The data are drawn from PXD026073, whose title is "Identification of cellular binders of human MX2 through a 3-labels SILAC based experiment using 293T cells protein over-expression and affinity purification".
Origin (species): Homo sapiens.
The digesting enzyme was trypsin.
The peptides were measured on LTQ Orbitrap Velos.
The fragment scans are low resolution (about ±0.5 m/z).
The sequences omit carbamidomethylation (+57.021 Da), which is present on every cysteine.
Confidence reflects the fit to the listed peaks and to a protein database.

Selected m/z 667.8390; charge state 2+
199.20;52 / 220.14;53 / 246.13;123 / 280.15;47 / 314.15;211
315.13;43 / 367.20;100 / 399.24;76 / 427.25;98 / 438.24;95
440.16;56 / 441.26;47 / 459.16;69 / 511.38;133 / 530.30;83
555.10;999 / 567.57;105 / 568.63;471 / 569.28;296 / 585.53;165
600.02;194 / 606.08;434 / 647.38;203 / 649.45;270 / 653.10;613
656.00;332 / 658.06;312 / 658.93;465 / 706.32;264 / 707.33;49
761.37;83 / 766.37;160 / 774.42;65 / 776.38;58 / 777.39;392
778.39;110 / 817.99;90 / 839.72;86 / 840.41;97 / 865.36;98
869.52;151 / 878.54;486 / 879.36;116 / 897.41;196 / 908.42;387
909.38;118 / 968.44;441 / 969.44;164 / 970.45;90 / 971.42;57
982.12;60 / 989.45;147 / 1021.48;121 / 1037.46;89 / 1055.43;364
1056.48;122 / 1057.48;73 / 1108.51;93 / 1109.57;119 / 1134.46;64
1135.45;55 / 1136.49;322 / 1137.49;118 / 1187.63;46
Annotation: 280.15 y2 +K[Label:2H(4)]E, 367.20 y3 +S, 438.24 y4 +A, 569.28 y5 +M, 706.32 y6 +H, 777.39 y7 +A, 908.42 y8 +M, 1021.48 y9 +L, 511.38 y9^2+, 1136.49 y10 +D, 568.63 y10^2+, 199.20 b2 +VV, 314.15 b3 +D, 427.25 b4 +L, 766.37 b7 +MAH, 897.41 b8 +M, 968.44 b9 +A, 1055.43 b10 +S, 1187.63 b11 +K[Label:2H(4)], 1037.46 b10-H2O, 399.24 a4, 530.30 a5, 658.93 precursor-H2O^2+, 707.33 y6 M+1, 778.39 y7 M+1, 909.38 y8 M+1, 969.44 b9 M+1, 1056.48 b10 M+1, 1137.49 y10 M+1
Match: VVDLMAHMASK[Label:2H(4)]E
Certainty: 0.99
Mods: a SILAC label on K11; Elemental formula: C56H91[2H]4N15O18S2; Error: -2.8 ppm; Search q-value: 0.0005; Taxon: Homo sapiens; Residues the ladder does not order: none